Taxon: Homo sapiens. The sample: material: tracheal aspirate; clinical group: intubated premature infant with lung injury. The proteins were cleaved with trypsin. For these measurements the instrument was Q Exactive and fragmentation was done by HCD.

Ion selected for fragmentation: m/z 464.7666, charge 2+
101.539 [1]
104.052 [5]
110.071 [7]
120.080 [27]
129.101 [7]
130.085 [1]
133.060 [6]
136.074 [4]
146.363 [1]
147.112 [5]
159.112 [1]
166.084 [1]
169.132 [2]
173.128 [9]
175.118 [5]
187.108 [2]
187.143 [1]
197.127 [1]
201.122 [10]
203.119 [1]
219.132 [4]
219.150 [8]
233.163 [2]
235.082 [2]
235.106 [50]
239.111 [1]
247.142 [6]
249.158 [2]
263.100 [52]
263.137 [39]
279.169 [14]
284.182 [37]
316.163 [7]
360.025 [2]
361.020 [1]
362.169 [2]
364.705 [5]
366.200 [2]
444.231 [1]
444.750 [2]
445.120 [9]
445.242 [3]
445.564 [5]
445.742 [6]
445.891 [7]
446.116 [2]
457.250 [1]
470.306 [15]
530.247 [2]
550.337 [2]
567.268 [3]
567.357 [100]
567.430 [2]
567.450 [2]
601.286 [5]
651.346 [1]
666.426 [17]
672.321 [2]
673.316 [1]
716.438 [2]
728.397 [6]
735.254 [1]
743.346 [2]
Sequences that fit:
#1 DFVPPVVR (0.90)
Mods: none
Formula: C44H69N11O11
Monoisotopic mass: 927.5178 Da
Precursor error: +0.9 ppm
Backbone bonds with an ion: 4 of 7
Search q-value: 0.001
Protein: Complement C3 (C3, P01024)
Organism: Homo sapiens
Residues the ladder does not order: D1-F2, P5-V7
Matched peaks: 120.080 imm F; 169.132 int VP-CO; 175.118 y1; 197.127 int VP; 219.150 int FV-CO; 235.106 a2; 247.142 int FV; 263.100 b2; 284.182 y5²⁺; 362.169 b3; 470.306 y4; 567.357 y5; 666.426 y6